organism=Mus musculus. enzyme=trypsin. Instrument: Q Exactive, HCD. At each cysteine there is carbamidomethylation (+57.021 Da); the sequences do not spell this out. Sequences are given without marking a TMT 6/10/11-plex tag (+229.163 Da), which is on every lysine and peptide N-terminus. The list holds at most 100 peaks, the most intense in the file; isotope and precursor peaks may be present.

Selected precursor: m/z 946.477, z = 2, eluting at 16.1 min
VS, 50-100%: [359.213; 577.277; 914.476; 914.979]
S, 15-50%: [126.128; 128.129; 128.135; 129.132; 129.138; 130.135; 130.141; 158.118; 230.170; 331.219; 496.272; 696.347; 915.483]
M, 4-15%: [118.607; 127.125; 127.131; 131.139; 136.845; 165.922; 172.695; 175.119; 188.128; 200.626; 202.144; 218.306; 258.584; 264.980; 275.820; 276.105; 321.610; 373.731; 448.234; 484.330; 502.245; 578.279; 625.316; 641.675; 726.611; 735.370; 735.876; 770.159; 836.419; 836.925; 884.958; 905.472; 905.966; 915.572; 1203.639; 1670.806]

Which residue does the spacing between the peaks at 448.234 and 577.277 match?
The spacing comes out at 129.043. That corresponds to glutamate (E), residue mass 129.043.

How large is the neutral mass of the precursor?
From (m/z − 1.00728) × 2 we get 1890.939 Da.

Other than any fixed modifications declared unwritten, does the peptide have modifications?
The answer is yes: oxidation on M5.

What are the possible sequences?
EHEAM[+15.9949]KDELCR - 99%

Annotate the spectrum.
parent-CH4SO++ M+1 (914.979); parent-CH4SO++ (914.476); y4 (577.277); b1 (359.213); cleaved tag (230.170); tag reporter (130.135); parent-CH4SO++ M+2 (915.483); tag reporter (130.141); tag reporter (128.129); tag reporter (129.138); tag reporter (129.132); tag reporter (126.128); b2 (496.272); a1 (331.219); tag reporter (128.135); b4 (696.347); tag reporter (131.139); y1 (175.119); tag reporter (127.131); b3 (625.316); y3 (448.234); y8-CH4SO (1203.639); tag reporter (127.125); y4 M+1 (578.279)

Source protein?
Microfibrillar-associated protein 5 (Mfap5, Q9QZJ6), residues 122 to 132.

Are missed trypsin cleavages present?
1; cleavage was missed after K6.

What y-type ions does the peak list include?
y1, y3 and y4.